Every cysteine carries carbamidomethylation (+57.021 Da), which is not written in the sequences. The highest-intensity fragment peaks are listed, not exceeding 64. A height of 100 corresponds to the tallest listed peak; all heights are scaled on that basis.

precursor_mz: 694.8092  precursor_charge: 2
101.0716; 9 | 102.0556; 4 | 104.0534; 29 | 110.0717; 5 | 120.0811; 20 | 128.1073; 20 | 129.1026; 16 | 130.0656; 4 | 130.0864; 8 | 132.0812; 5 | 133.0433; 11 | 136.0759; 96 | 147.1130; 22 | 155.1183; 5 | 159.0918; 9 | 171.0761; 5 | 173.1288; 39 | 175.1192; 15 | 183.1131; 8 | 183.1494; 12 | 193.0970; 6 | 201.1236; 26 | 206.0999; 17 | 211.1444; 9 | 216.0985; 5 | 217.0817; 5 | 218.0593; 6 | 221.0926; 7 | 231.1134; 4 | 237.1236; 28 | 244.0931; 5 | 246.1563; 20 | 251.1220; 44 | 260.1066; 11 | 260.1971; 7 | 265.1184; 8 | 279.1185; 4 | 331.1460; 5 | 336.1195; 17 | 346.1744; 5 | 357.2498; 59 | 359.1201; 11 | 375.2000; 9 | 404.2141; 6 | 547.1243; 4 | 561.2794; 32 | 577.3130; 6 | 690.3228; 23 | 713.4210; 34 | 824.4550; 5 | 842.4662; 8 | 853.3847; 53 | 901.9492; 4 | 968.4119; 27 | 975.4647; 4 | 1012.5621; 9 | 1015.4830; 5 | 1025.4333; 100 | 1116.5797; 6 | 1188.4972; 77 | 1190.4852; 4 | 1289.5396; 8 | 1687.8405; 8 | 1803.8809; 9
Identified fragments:
175.12  y_1
246.16  y_2
375.20  y_3
561.28  y_4
690.32  y_5
853.38  y_6
968.41  y_7
1025.43  y_8
1188.50  y_9
1289.54  y_10
201.12  b_2
183.11  b_2-H2O
346.17  b_3-H2O
173.13  a_2
193.10  internal-YG-CO
221.09  internal-YG
237.12  internal-TY-CO
265.12  internal-TY
336.12  internal-YGD
102.06  imm E
136.08  imm Y
159.09  imm W
Peptide: VTYGDYEWEAR
Assignment confidence: 0.99
PTMs: none
Chemical formula: C63H85N15O21
Precursor mass error: -0.4 ppm
Explained intensity: 56%
Bond coverage: 10 of 10
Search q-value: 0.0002
Taxon: Trypanosoma brucei

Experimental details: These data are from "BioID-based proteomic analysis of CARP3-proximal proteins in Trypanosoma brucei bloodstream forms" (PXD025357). Sample origin: Trypanosoma brucei. Sample details: material: cells; time: bloodstream form. Digestion protease: trypsin. MS instrument: Q Exactive. These are deconvoluted peaks, so an ion of higher charge, the precursor included, can appear at its 1+ m/z.